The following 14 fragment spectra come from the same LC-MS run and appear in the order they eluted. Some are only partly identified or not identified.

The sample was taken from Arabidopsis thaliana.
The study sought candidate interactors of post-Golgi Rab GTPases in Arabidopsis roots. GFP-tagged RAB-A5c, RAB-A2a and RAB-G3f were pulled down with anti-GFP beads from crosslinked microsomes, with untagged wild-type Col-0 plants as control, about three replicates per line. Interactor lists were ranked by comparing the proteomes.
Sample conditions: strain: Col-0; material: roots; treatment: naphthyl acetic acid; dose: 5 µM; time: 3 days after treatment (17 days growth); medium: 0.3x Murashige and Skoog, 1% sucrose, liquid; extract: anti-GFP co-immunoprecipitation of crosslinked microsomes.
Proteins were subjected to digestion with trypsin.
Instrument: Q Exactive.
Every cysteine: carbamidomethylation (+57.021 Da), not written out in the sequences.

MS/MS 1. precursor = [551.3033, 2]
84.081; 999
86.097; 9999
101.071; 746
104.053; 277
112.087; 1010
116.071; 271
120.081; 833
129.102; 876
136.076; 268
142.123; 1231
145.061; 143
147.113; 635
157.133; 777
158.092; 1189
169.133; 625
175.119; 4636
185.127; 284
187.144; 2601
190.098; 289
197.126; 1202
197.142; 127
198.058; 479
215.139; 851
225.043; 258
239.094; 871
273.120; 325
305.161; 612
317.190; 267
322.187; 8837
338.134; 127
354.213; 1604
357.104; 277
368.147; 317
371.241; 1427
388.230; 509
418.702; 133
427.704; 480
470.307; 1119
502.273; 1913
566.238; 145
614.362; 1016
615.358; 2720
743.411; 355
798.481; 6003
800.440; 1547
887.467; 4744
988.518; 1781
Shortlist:
1) ITSGQLNAAAR (99%)
Modifications: none; Bond coverage: 9 of 10
Matched peaks: 86.097 (imm(L/I)) | 101.071 (imm(Q)) | 112.087 (imm(R-NH3)) | 145.061 (internal SG) | 158.092 (y1-NH3) | 175.119 (y1) | 187.144 (a2) | 197.126 (b2-H2O) | 215.139 (b2) | 273.120 (internal SGQ) | 317.190 (y3) | 388.230 (y4) | 502.273 (y5) | 615.358 (y6) | 743.411 (y7) | 800.440 (y8) | 887.467 (y9) | 988.518 (y10)

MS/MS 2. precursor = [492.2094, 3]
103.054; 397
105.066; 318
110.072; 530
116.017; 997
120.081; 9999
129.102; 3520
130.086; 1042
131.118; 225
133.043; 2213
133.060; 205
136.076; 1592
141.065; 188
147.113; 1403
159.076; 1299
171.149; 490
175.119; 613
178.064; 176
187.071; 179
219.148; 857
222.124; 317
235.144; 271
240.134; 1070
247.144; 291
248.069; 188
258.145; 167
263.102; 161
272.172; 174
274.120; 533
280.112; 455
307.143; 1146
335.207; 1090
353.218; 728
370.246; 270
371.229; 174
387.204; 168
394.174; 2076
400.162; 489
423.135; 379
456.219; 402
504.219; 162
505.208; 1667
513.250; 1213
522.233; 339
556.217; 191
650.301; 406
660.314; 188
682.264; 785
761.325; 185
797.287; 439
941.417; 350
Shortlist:
1) EKLCFDCQSCK (99%)
Modifications: only the fixed ones; Bond coverage: 8 of 10
Matched peaks: 120.081 (imm(F)) | 129.102 (y1-H2O) | 130.086 (y1-NH3) | 133.043 (imm(C(cam))) | 147.113 (y1) | 240.134 (b2-H2O) | 248.069 (internal SC) | 258.145 (b2) | 263.102 (internal FD) | 274.120 (internal LC) | 307.143 (y2) | 353.218 (b3-H2O) | 371.229 (b3) | 394.174 (y3) | 423.135 (internal CFD) | 504.219 (y4-H2O) | 505.208 (y4-NH3) | 513.250 (b4-H2O) | 522.233 (y4) | 660.314 (b5-H2O) | 682.264 (y5) | 797.287 (y6)

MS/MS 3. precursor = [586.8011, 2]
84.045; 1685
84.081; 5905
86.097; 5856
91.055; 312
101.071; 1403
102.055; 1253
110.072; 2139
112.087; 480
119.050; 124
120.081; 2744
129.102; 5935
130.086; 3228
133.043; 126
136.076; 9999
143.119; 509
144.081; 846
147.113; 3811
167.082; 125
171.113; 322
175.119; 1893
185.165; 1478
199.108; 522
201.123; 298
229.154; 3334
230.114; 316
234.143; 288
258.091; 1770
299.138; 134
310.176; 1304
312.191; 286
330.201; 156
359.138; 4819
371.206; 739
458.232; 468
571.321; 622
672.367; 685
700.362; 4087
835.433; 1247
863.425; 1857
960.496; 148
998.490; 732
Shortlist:
1) RVDSIEYYK (99%)
Modifications: none; Bond coverage: 6 of 8
Matched peaks: 84.045 (imm(E-H2O)) | 84.081 (imm(K-NH3)) | 86.097 (imm(L/I)) | 102.055 (imm(E)) | 112.087 (imm(R-NH3)) | 129.102 (y1-H2O) | 130.086 (y1-NH3) | 136.076 (imm(Y)) | 147.113 (y1) | 201.123 (internal SI) | 310.176 (y2) | 371.206 (b3) | 458.232 (b4) | 571.321 (b5) | 672.367 (a6) | 700.362 (b6) | 835.433 (a7) | 863.425 (b7) | 998.490 (y8-H2O)

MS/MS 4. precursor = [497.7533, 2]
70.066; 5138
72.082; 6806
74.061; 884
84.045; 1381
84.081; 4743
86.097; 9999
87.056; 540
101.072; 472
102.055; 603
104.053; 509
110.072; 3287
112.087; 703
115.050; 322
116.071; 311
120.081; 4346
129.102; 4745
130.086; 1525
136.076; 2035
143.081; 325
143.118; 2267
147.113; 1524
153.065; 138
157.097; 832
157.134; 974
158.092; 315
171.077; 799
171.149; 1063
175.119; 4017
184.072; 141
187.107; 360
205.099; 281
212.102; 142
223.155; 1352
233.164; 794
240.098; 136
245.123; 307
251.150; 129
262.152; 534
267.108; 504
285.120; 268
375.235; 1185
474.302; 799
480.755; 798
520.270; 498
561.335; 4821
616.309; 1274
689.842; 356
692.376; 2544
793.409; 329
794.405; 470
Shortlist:
1) GGSTMSVLSR (99%)
Modifications: none; Bond coverage: 7 of 9
Matched peaks: 72.082 (imm(V)) | 74.061 (imm(T)) | 86.097 (imm(L/I)) | 87.056 (a2) | 104.053 (imm(M)) | 112.087 (imm(R-NH3)) | 115.050 (b2) | 158.092 (y1-NH3) | 175.119 (y1) | 184.072 (b3-H2O) | 187.107 (internal SV) | 245.123 (y2-NH3) | 262.152 (y2) | 285.120 (b4-H2O) | 375.235 (y3) | 474.302 (y4) | 561.335 (y5) | 692.376 (y6)

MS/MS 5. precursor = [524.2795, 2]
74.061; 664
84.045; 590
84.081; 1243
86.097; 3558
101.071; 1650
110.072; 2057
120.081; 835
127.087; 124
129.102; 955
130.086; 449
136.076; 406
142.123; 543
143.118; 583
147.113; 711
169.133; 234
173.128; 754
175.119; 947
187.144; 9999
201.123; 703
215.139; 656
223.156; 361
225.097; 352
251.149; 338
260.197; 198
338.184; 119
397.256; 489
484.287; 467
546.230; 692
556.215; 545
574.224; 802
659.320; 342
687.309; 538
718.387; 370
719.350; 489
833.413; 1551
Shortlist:
1) TIDSFSHLK (99%)
Modifications: none; Bond coverage: 6 of 8
Matched peaks: 74.061 (a1) | 84.081 (imm(K-NH3)) | 86.097 (imm(L/I)) | 110.072 (imm(H)) | 120.081 (imm(F)) | 129.102 (y1-H2O) | 130.086 (y1-NH3) | 147.113 (y1) | 187.144 (a2) | 215.139 (b2) | 223.156 (internal HL-CO) | 225.097 (internal SH) | 251.149 (internal HL) | 260.197 (y2) | 338.184 (internal SHL) | 397.256 (y3) | 484.287 (y4) | 718.387 (y6) | 833.413 (y7)

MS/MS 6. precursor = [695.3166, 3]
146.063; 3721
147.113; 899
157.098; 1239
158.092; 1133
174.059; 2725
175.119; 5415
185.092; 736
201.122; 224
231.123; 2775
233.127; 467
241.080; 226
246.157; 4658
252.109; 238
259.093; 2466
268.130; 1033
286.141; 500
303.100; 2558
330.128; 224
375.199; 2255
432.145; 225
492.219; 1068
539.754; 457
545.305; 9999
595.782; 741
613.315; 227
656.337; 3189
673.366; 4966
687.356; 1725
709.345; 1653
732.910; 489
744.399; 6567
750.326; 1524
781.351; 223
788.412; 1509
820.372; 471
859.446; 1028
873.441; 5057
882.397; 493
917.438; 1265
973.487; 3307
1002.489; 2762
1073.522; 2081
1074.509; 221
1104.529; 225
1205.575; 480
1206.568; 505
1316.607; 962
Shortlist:
1) (+42.01)-MEEAKHNEAEEAQGIEAR (99%)
Modifications: acetylation on the N-terminus; Bond coverage: 13 of 17
Matched peaks: 146.063 (a1) | 158.092 (y1-NH3) | 174.059 (b1) | 175.119 (y1) | 241.080 (internal EE-H2O) | 246.157 (y2) | 252.109 (internal HN) | 259.093 (internal EE) | 303.100 (b2) | 330.128 (internal EEA) | 375.199 (y3) | 432.145 (b3) | 545.305 (y5) | 656.337 (y6-NH3) | 673.366 (y6) | 744.399 (y7) | 750.326 (b6-H2O) | 873.441 (y8) | 1002.489 (y9) | 1073.522 (y10) | 1316.607 (y12)

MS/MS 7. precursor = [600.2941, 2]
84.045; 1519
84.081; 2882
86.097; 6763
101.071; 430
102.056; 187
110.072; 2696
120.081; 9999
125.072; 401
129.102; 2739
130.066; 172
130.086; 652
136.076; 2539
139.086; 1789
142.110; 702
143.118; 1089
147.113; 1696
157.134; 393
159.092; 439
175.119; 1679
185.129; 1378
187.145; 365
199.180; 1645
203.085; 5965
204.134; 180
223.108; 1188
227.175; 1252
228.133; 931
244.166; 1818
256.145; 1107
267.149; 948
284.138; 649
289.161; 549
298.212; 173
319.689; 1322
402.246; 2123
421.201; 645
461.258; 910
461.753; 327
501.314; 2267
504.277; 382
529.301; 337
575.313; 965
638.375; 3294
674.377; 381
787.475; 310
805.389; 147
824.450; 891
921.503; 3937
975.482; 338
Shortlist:
1) M(+15.99)MPWHVLGGR (60%)
2) MM(+15.99)PWHVLGGR (40%)
Matched peaks (top candidate): 86.097 (imm(L/I)) | 110.072 (imm(H)) | 159.092 (imm(W)) | 175.119 (y1) | 228.133 (internal LGG) | 289.161 (y3) | 319.689 (y6++) | 402.246 (y4) | 421.201 (internal PWH) | 461.258 (y8++) | 501.314 (y5) | 638.375 (y6) | 824.450 (y7) | 921.503 (y8)

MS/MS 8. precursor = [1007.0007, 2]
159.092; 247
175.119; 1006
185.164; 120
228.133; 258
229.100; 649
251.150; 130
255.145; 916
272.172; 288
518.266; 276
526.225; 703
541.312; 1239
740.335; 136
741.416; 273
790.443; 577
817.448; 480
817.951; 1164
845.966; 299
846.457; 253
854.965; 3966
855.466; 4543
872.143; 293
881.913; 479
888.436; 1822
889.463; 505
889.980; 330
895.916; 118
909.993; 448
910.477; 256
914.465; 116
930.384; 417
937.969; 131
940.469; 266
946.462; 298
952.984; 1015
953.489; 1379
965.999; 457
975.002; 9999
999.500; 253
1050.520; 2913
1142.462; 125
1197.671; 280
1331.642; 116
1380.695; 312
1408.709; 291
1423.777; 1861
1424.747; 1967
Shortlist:
1) (+42.01)-M(+15.99)DERPETELISIPATPR (99%)
Modifications: acetylation on the N-terminus and oxidation on M1; Bond coverage: 8 of 16
Matched peaks: 175.119 (y1) | 255.145 (y2-NH3) | 272.172 (y2) | 526.225 (b4-CH4SO) | 541.312 (y5) | 741.416 (y7) | 790.443 (y14++) | 845.966 (y15-H2O++) | 846.457 (y15-NH3++) | 854.965 (y15++) | 855.466 (y15++ 13C) | 975.002 (precursor-CH4SO++) | 1142.462 (b9-NH3) | 1197.671 (y11) | 1423.777 (y13)

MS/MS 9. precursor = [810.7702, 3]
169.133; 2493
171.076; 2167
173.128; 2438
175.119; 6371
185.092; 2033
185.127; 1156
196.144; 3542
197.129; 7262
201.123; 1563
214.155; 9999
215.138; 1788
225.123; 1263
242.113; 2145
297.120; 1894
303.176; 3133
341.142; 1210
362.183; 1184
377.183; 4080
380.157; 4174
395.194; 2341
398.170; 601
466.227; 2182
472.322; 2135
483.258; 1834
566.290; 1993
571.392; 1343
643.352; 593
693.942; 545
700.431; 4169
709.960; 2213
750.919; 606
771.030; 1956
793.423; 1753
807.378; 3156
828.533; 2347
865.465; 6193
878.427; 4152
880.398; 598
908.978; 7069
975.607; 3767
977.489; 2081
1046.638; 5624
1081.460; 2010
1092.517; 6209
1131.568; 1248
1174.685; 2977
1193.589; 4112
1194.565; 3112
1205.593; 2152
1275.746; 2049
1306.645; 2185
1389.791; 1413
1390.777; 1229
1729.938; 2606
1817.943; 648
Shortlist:
1) QISTAISPDQNTQAFKEVAIIR (99%)
Modifications: none; Bond coverage: 12 of 21
Matched peaks: 173.128 (internal IS-CO) | 175.119 (y1) | 185.092 (internal SP) | 185.127 (internal AI) | 201.123 (internal IS) | 214.155 (a2) | 225.123 (b2-NH3) | 341.142 (internal PDQ) | 472.322 (y4) | 483.258 (b5-H2O) | 571.392 (y5) | 700.431 (y6) | 750.919 (y13-NH3++) | 828.533 (y7) | 865.465 (y15++) | 908.978 (y16++) | 975.607 (y8) | 1046.638 (y9) | 1174.685 (y10) | 1275.746 (y11) | 1389.791 (y12) | 1729.938 (y15)

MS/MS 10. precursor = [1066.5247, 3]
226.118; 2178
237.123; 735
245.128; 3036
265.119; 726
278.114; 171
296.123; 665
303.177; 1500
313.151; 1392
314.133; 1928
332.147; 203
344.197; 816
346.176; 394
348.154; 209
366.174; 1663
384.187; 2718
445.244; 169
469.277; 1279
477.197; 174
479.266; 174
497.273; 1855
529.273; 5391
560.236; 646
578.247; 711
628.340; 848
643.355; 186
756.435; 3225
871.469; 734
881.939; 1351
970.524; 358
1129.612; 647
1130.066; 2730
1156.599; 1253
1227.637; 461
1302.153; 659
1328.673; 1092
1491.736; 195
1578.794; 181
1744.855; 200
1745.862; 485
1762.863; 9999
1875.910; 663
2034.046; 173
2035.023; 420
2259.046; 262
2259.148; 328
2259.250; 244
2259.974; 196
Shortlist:
1) ETTYTPFVPQSALPSSYTAGEVDKVPEQR (99%)
Modifications: none; Bond coverage: 16 of 28
Matched peaks: 226.118 (internal PQ) | 237.123 (internal TY-CO) | 245.128 (internal PF) | 265.119 (internal TY) | 303.177 (y2) | 313.151 (internal PQS) | 314.133 (b3-H2O) | 332.147 (b3) | 344.197 (internal PFV) | 346.176 (internal TPF) | 384.187 (internal PQSA) | 445.244 (internal TPFV) | 477.197 (b4-H2O) | 497.273 (internal PQSAL) | 529.273 (y4) | 578.247 (b5-H2O) | 628.340 (y5) | 756.435 (y6) | 871.469 (y7) | 881.939 (y16++) | 970.524 (y8) | 1130.066 (y21++) | 1156.599 (y10) | 1227.637 (y11) | 1328.673 (y12) | 1491.736 (y13) | 1578.794 (y14) | 1744.855 (y16-H2O) | 1745.862 (y16-NH3) | 1762.863 (y16) | 1875.910 (y17) | 2034.046 (y19) | 2259.148 (y21)

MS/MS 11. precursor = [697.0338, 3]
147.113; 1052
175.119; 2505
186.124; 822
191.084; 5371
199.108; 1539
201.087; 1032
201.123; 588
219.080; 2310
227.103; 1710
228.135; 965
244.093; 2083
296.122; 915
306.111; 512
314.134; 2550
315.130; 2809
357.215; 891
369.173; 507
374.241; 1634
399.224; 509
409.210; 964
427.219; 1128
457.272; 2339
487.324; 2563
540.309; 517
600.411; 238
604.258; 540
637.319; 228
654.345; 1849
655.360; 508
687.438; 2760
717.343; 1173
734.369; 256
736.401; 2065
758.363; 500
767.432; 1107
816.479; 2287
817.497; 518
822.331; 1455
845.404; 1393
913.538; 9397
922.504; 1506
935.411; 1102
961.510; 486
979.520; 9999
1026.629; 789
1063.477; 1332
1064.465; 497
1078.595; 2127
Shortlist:
1) SMSSEGKDLQLPESILNIK (99%)
Modifications: none; Bond coverage: 12 of 18
Matched peaks: 147.113 (y1) | 186.124 (internal GK) | 191.084 (a2) | 199.108 (internal PE-CO) | 201.123 (internal SI) | 219.080 (b2) | 227.103 (internal PE) | 228.135 (internal LN) | 296.122 (internal PES-H2O) | 306.111 (b3) | 314.134 (internal PES) | 357.215 (y3-NH3) | 374.241 (y3) | 427.219 (internal LPES) | 457.272 (y8++) | 487.324 (y4) | 600.411 (y5) | 637.319 (b12++) | 654.345 (internal PESILN) | 687.438 (y6) | 816.479 (y7) | 822.331 (b8) | 913.538 (y8) | 935.411 (b9) | 1026.629 (y9) | 1063.477 (b10)
Probable second peptide in the scan: GGEAVGSVFSVLDR/2 at m/z 696.86, with 175.119 (y1) | 244.093 (b3) | 315.130 (b4) | 736.401 (y6) | 922.504 (y8) | 979.520 (y9) | 1078.595 (y10)

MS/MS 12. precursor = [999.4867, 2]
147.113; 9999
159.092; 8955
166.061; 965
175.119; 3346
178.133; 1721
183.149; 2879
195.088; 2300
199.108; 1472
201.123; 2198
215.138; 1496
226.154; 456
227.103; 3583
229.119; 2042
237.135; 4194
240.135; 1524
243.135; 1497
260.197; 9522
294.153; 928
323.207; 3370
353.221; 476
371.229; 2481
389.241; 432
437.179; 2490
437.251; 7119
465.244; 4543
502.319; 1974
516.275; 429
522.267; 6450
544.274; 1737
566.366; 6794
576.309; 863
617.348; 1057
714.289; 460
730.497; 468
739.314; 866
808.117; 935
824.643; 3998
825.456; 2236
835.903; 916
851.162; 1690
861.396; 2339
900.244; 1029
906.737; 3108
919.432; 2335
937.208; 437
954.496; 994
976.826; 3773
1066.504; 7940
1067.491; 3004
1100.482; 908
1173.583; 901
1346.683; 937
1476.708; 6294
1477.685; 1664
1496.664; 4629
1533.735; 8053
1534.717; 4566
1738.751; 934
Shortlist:
1) LDVHGPEGNFWEDLELK (99%)
Modifications: none; Bond coverage: 11 of 16
Matched peaks: 147.113 (y1) | 159.092 (imm(W)) | 195.088 (internal HG) | 199.108 (internal PE-CO) | 201.123 (a2) | 215.138 (internal LE-CO) | 227.103 (internal PE) | 229.119 (b2) | 237.135 (internal VH) | 243.135 (internal LE) | 260.197 (y2) | 371.229 (y3-H2O) | 389.241 (y3) | 437.251 (a4) | 465.244 (b4) | 502.319 (y4) | 522.267 (b5) | 617.348 (y5) | 835.903 (y14++) | 919.432 (b9) | 1066.504 (b10) | 1476.708 (y12) | 1496.664 (b13) | 1533.735 (y13) | 1738.751 (b15)

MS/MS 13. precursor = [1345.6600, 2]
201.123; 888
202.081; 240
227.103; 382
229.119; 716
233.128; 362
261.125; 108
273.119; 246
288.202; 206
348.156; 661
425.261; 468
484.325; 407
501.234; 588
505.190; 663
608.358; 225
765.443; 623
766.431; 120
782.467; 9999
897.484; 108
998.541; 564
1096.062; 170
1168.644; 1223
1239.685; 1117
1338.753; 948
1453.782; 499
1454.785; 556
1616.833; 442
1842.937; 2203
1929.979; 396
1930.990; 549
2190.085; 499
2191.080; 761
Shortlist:
1) DIANSPYSPEYDVAGITDPFLHIR (99%)
Modifications: none; Bond coverage: 14 of 23
Matched peaks: 201.123 (a2) | 202.081 (internal NS) | 227.103 (internal PE) | 229.119 (b2) | 233.128 (internal PY-CO) | 261.125 (internal PY) | 273.119 (internal ANS) | 288.202 (y2) | 348.156 (internal SPY) | 425.261 (y3) | 501.234 (b5) | 505.190 (internal PEYD) | 608.358 (internal PFLHI) | 765.443 (y6-NH3) | 782.467 (y6) | 897.484 (y7) | 998.541 (y8) | 1168.644 (y10) | 1239.685 (y11) | 1338.753 (y12) | 1453.782 (y13) | 1454.785 (y13 13C) | 1616.833 (y14) | 1842.937 (y16) | 1929.979 (y17) | 1930.990 (y17 13C) | 2190.085 (y19) | 2191.080 (y19 13C)

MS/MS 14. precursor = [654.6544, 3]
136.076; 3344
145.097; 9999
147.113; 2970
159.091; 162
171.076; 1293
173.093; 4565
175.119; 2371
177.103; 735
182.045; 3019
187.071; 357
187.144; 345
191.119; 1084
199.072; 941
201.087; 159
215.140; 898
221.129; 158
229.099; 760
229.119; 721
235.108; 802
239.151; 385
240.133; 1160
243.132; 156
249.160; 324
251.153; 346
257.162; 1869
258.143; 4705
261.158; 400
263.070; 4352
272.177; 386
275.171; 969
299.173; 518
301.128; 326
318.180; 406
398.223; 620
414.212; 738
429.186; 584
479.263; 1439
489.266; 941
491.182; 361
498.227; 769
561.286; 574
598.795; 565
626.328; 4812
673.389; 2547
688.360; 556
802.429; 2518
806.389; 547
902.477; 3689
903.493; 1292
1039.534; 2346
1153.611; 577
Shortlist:
1) TADM(+15.99)LDFLHYIFGFQK (90%)
Modifications: oxidation on M4; Bond coverage: 7 of 15
Matched peaks: 136.076 (imm(Y)) | 145.097 (a2) | 147.113 (y1) | 173.093 (b2) | 187.071 (internal AD) | 229.119 (internal LD) | 240.133 (y4++) | 257.162 (y2-H2O) | 258.143 (y2-NH3) | 261.158 (internal FL) | 263.070 (internal DM(+15.99)) | 275.171 (y2) | 301.128 (internal HY) | 318.180 (internal IFG) | 414.212 (internal LHY) | 479.263 (y4) | 491.182 (internal DM(+15.99)LD) | 561.286 (internal FLHY) | 626.328 (y5) | 902.477 (y7) | 1039.534 (y8)